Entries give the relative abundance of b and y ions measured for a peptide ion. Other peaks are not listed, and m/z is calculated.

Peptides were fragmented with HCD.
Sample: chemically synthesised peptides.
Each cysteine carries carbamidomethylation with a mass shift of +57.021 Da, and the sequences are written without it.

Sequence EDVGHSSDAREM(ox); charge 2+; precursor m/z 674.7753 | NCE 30
166.053	6	y1
245.077	34	b2
451.197	7	y3
474.696	47	y8(2+)
503.206	69	y9(2+)
522.234	59	y4
538.226	38	b5
552.741	84	y10(2+)
592.252	9	b11(2+)
610.254	16	y11(2+)
625.258	15	b6
637.261	10	y5
724.293	41	y6
811.325	100	y7
827.317	27	b8
948.384	17	y8
1005.405	31	y9

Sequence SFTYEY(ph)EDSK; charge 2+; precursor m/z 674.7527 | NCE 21
147.113	7	y1
234.145	14	y2
235.108	66	b2
336.155	50	b3
349.172	3	y3
478.214	3	y4
507.179	11	y7(2+)
557.702	100	y8(2+)
628.261	6	b5
631.237	9	y9(2+)
721.244	35	y5
850.287	50	y6
1013.350	72	y7
1114.398	94	y8
1202.393	2	b9

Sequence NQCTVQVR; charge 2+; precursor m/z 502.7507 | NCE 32
175.119	13	y1
243.109	21	b2
274.187	11	y2
381.700	2	y6(2+)
402.246	32	y3
403.139	4	b3
445.729	3	y7(2+)
501.314	23	y4
602.362	53	y5
762.393	100	y6
890.451	2	y7